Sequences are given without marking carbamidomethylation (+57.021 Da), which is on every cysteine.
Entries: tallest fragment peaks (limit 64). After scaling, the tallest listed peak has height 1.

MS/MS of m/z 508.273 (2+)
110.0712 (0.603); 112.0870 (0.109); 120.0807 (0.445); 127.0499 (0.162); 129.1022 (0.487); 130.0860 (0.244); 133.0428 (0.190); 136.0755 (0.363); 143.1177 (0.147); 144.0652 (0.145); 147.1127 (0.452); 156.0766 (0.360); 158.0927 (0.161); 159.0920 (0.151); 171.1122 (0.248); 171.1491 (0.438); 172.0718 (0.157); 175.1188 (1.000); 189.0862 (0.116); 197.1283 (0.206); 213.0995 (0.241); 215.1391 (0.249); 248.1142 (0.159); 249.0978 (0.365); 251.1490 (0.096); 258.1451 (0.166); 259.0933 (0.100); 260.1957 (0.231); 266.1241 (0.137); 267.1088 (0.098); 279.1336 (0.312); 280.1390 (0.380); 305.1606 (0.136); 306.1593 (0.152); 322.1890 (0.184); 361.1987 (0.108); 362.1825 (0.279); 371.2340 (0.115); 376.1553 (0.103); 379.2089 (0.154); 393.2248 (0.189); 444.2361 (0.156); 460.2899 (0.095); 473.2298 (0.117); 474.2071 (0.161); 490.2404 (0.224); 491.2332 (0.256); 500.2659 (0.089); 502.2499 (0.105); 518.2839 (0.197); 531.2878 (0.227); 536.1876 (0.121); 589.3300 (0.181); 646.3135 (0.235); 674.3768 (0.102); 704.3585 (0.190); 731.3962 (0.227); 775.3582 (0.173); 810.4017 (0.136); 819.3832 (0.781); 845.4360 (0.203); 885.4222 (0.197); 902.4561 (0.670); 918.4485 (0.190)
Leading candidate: IGNGGVEEIK
Confidence in the match: 99%
Residues the ladder does not order: G5-V6
Peak identities:
| m/z | ion |
|---|---|
| 147.1127 | y1 |
| 260.1957 | y2 |
| 518.2839 | y4 |
| 674.3768 | y6 |
| 731.3962 | y7 |
| 845.4360 | y8 |
| 902.4561 | y9 |
| 171.1122 | b2 |
| 129.1022 | y1-H2O |
| 130.0860 | y1-NH3 |
| 371.2340 | y3-H2O |
| 500.2659 | y4-H2O |
| 885.4222 | y9-NH3 |
| 143.1177 | a2 |
Probable co-eluting peptide: VVDDELATR, 2+, precursor 509.26. Ions: y1 175.1188, y4 460.2899, y5 589.3300, y6 704.3585, y7 819.3832, y8 918.4485

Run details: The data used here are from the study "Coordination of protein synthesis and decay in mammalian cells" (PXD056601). The sample was prepared from Mus musculus. Protein cleavage by trypsin. The fragmentation method was HCD, and the measurements were made on Orbitrap Exploris 480.